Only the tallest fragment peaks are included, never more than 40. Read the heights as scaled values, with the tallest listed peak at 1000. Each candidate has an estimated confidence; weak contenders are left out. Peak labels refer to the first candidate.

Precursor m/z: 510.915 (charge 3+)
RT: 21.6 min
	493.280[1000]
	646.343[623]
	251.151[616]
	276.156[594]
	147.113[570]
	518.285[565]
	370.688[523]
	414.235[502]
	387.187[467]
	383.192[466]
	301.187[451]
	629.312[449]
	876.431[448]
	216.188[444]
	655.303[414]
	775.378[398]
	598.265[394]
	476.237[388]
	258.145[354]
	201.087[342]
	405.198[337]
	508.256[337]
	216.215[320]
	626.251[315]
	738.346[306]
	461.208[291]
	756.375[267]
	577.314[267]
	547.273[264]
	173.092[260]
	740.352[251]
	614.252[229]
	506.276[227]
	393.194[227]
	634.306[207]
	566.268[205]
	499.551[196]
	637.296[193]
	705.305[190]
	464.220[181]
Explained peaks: 147.113 (y1) | 276.156 (y2) | 405.198 (y3) | 518.285 (y4) | 646.343 (y5) | 775.378 (y6) | 876.431 (y7) | 251.151 (b2) | 655.303 (b6) | 258.145 (y2-H2O) | 387.187 (y3-H2O) | 629.312 (y5-NH3) | 508.256 (b5-H2O) | 637.296 (b6-H2O) | 738.346 (b7-H2O)
Call: LHSSTETEQIEEK
Probability: 99%
PTMs: none
Elemental formula: C63H103N17O27
Bonds covered: 8 of 12
Protein: MAP7 domain containing 3 (A0AAA9RTL1)
Species: Bos taurus

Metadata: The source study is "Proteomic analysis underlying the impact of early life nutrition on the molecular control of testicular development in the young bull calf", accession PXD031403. The sample is from Bos taurus. Conditions of this sample: material: testes parenchyma. Digestion was done with trypsin. The instrument was Q Exactive, and the fragmentation method was HCD.